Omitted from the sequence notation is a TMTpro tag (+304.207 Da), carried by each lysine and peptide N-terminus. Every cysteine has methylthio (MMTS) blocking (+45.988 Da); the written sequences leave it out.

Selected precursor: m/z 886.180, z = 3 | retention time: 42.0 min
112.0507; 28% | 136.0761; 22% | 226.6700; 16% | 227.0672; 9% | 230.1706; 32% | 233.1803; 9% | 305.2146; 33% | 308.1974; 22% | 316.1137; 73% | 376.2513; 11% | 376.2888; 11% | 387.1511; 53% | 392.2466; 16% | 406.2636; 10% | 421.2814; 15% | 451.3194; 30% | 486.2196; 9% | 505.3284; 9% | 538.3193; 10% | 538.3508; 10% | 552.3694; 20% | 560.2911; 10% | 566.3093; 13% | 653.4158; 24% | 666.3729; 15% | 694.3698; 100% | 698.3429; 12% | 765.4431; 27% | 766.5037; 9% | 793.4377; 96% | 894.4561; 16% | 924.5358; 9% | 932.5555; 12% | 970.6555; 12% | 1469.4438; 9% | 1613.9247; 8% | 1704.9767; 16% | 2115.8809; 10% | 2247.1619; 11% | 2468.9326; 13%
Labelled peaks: y1 +K (451.32), y2 +S (538.35), y3 +K (970.66), y11++ (932.56), b1 +S (392.25), b3 +SS (566.31), b4 +Q (694.37), b5 +V (793.44), a3 (538.32), a4 (666.37), a5 (765.44), int. PPI (308.20), int. PPIL (421.28), intact tag (305.21)
Candidate: SSSQVPPILQETDKSK
Estimated probability: 0.90
Chemical formula: C98[13C]21H201N23[15N]6O37 | Calculated monoisotopic mass: 2655.5265 Da | Share of listed intensity explained: 47% | Cleavages seen: 7 of 15 | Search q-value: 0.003 | Source protein: Protein LYRIC (MTDH, Q86UE4) | Position in protein: 532-547 | Organism: Homo sapiens | Order taken from the database: P6-D13

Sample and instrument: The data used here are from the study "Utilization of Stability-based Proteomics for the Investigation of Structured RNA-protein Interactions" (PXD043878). The sample was obtained from Homo sapiens. The sample: strain: LNCaP; material: nuclear lysate. The proteins had been digested by trypsin. The instrument was Orbitrap Exploris 480, and the fragmentation method was HCD.